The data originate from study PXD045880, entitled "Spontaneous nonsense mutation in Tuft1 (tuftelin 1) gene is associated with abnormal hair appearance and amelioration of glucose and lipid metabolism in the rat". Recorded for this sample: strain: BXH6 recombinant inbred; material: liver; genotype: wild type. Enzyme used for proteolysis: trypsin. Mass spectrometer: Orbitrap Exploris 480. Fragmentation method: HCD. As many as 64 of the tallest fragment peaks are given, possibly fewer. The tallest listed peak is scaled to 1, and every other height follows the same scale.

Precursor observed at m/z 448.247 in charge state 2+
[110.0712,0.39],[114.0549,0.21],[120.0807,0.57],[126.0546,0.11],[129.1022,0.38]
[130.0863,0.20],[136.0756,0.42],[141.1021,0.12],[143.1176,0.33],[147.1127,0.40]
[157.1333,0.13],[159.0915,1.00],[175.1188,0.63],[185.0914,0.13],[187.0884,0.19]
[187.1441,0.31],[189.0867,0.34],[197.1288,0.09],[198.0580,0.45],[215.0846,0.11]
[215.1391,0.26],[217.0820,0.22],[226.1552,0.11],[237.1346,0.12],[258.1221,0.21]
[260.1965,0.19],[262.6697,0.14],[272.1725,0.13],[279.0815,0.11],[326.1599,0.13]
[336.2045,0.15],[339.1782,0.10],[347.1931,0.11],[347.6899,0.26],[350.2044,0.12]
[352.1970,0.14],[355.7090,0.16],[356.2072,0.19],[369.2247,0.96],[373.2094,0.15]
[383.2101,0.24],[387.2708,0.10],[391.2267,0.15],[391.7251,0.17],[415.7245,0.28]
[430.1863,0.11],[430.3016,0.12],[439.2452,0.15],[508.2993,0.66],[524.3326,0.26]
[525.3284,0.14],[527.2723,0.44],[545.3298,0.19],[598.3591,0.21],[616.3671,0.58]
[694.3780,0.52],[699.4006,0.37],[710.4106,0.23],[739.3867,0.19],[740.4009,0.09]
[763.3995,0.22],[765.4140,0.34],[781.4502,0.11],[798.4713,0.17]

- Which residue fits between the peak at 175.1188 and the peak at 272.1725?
  The spacing of 97.0537 matches proline (P), whose residue mass is 97.0528.

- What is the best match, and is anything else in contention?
  (ac)-AAWRPPR
Confidence in the match: very strong, 99%

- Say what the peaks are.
  114.05 is b1 | 159.09 is immonium W | 175.12 is y1 | 185.09 is b2 | 272.17 is y2 | 347.69 is y5-17^2 | 352.20 is y3-17 | 356.21 is y5^2 | 369.22 is y3 | 383.21 is y6-17^2 | 391.73 is y6^2 | 439.25 is precursor-18^2 | 508.30 is y4-17 | 525.33 is y4 | 527.27 is b4 | 694.38 is y5-17 | 765.41 is y6-17
Likely also present: SEITLVTPKPEK/3 at m/z 447.93, with 147.11 is y1 | 217.08 is b2 | 373.21 is y3 | 598.36 is y5 | 699.40 is y6 | 798.47 is y7